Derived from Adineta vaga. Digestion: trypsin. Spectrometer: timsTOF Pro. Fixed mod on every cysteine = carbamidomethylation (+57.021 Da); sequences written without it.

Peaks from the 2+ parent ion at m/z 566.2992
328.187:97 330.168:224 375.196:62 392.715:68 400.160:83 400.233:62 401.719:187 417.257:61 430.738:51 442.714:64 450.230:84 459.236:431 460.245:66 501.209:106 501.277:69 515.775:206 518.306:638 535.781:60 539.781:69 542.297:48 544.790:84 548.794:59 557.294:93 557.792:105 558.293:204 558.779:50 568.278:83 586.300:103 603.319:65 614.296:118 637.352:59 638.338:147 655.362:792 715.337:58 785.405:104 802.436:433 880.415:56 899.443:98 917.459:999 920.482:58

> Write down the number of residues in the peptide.
A total of 9 residues.

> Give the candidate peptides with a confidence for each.
TLDFHTNKR
Confidence in the match: 0.99

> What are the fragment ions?
328.187 (y5++), 330.168 (b3+), 392.715 (y6-H2O++), 400.160 (int. DFH), 400.233 (y3-NH3+), 401.719 (y6++), 417.257 (y3+), 450.230 (y7-H2O++), 459.236 (y7++), 501.209 (int. DFHT), 501.277 (y4-NH3+), 515.775 (y8++), 518.306 (y4+), 557.294 (prec-H2O++), 557.792 (prec-NH3++), 586.300 (a5+), 614.296 (b5+), 637.352 (y5-H2O+), 638.338 (y5-NH3+), 655.362 (y5+), 715.337 (b6+), 785.405 (y6-NH3+), 802.436 (y6+), 899.443 (y7-H2O+), 917.459 (y7+)

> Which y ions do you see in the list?
y3, y4, y5, y6, y7 and y8.

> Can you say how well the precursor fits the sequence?
theoretical_mz=566.2989; error=+0.5 ppm.